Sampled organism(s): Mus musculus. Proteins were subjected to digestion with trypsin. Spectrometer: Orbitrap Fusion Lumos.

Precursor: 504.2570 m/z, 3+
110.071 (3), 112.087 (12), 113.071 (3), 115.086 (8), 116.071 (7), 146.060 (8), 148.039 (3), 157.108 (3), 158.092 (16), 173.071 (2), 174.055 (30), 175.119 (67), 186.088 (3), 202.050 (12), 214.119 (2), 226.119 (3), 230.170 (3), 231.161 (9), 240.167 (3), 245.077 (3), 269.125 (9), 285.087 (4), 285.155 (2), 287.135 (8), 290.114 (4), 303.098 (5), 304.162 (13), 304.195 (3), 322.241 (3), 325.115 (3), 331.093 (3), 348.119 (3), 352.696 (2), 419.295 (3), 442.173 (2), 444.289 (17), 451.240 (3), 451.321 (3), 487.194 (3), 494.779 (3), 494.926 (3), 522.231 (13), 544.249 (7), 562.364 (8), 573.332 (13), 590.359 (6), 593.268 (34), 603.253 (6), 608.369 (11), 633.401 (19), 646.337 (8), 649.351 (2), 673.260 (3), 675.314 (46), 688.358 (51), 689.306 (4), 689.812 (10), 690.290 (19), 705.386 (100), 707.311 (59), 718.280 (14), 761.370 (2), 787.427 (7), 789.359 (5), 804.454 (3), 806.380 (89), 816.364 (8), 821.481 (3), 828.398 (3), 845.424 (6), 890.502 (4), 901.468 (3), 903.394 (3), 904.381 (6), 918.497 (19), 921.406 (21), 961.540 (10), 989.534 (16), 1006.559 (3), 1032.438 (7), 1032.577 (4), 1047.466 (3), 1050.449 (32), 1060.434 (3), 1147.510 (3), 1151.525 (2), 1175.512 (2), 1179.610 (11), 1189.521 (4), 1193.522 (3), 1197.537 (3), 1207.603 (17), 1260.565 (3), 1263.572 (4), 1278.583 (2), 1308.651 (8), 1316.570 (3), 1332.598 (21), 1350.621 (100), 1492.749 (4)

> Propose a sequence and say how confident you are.
[+304.2071]-REDVNAW[+31.9898]ER
Match confidence: fairly high

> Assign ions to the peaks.
immonium R-NH3 (112.087) | y1-H2O (157.108) | y1-NH3 (158.092) | y1 (175.119) | int(NA) (186.088) | int(VN) (214.119) | b1^2 (231.161) | int(ED) (245.077) | int(VNA) (285.155) | y2-NH3 (287.135) | int(AW[+31.9898]) (290.114) | y2 (304.162) | int(W[+31.9898]E) (348.119) | b5-NH3^2 (451.240) | y3 (522.231) | a2 (562.364) | b2-NH3 (573.332) | b2 (590.359) | y4 (593.268) | b3-NH3 (688.358) | y5-H2O (689.306) | y5-NH3 (690.290) | b3 (705.386) | y5 (707.311) | b4-NH3 (787.427) | y6-NH3 (789.359) | b4 (804.454) | y6 (806.380) | a5 (890.502) | b5-NH3 (901.468) | y7-H2O (903.394) | y7-NH3 (904.381) | b5 (918.497) | y7 (921.406) | a6 (961.540) | b6 (989.534) | y8-H2O (1032.438) | y8 (1050.449) | a7 (1179.610) | b7 (1207.603)